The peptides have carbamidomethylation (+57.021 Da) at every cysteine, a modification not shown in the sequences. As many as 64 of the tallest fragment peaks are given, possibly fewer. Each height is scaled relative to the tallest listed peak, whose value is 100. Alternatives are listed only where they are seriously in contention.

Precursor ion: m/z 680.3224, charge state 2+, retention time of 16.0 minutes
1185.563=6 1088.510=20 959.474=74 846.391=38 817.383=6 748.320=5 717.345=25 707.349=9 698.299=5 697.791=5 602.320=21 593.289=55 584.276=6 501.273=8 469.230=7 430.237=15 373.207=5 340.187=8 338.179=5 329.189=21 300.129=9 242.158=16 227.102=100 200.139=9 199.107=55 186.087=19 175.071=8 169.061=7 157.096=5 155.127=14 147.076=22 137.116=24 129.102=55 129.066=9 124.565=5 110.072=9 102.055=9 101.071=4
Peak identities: 155.127: y1 | 242.158: y2 | 329.189: y3 | 430.237: y4 | 501.273: y5 | 602.320: y6 | 717.345: y7 | 846.391: y8 | 959.474: y9 | 1088.510: y10 | 1185.563: y11 | 593.289: y11^2+ | 175.071: b2 | 137.116: y1-H2O | 584.276: y11-H2O^2+ | 147.076: a2 | 199.107: internal PE-CO | 227.102: internal PE | 340.187: internal PEL | 469.230: internal PELE | 102.055: immonium E
Sequences that fit:
1) SSPELEDTATSSK[+8.0142]	99%
Calculated mass: 1358.6293 Da
Mass error: +0.7 ppm
Explained intensity: 76%
Cleavages seen: 11 of 12
Precursor neutral mass: 1358.630 Da

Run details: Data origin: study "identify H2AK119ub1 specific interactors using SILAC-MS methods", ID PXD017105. The biological material was derived from Homo sapiens. Conditions of this sample: strain: HEK293T; material: nuclear extract pull-down; extract: mononucleosome pull-down, in-gel digest; bait: H2AK119ub1 mononucleosome and unmodified H2A mononucleosome mixed. The peptides come from proteins digested with trypsin. Spectra were recorded on Q Exactive using HCD fragmentation.